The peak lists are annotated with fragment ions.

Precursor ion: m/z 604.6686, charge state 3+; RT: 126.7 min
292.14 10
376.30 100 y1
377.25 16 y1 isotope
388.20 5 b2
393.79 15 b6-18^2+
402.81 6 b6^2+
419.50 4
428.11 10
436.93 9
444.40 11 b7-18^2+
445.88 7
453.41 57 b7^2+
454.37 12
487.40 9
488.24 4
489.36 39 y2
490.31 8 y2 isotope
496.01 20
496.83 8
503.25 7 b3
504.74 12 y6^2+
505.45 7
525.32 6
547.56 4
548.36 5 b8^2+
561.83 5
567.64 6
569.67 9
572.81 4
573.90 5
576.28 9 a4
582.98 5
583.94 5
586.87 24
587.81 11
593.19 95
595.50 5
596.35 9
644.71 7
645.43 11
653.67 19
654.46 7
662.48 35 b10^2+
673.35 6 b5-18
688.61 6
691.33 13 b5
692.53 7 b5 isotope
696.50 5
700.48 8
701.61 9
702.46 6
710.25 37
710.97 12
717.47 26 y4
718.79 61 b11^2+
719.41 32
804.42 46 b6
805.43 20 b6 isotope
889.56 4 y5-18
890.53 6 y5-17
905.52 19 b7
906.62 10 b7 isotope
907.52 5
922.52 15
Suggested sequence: (tmt)-ASDTSITW(kyn)NNLK(tmt) 90%
PTMs: a TMT 6/10/11-plex tag on the N-terminus, oxidation to kynurenine on W8 and a TMT 6/10/11-plex tag on K12; Chemical formula: C73[13C]8H132N18[15N]2O26; Theoretical neutral mass: 1810.9831 Da; Mass error: +0.5 ppm; Share of listed intensity explained: 53%; Measured neutral mass: 1810.984 Da

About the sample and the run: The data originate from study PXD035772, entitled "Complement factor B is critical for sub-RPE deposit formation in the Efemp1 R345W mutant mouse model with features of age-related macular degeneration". Sample species: Mus musculus. Peptides were generated by digestion with trypsin. Instrument = Orbitrap Fusion Lumos; fragmentation = CID. MS2 resolution: low (0.5 m/z tolerance).